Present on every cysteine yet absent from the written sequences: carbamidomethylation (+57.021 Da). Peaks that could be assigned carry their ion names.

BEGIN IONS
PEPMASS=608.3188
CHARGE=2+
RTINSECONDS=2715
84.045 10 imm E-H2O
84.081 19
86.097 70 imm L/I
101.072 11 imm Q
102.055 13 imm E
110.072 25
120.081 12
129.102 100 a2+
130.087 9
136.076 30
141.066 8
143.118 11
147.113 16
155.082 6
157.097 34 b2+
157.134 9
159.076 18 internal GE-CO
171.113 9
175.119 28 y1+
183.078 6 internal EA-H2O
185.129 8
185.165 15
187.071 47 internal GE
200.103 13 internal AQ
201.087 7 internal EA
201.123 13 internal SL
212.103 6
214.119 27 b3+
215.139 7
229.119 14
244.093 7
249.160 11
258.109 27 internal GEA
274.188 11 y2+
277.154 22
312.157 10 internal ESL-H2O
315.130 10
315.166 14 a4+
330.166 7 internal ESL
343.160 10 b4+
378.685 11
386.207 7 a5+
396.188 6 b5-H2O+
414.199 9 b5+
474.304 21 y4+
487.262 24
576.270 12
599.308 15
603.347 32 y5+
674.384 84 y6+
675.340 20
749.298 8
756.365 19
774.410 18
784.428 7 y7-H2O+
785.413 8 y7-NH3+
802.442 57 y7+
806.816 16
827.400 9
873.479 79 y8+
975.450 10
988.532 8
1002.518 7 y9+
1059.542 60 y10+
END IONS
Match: GVGEAQAESLVR [firm]
PTMs: none; Theoretical neutral mass: 1214.6255 Da; Share of listed intensity explained: 67%; Backbone bonds with an ion: 9 of 11; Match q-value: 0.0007; Precursor neutral mass: 1214.623 Da

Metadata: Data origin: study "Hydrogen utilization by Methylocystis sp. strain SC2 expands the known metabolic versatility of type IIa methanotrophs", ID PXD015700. Species sampled: Methylocystis hydrogenophila. Sample conditions: strain: SC2; material: cells. Proteolysis: trypsin. MS/MS acquired on Q Exactive.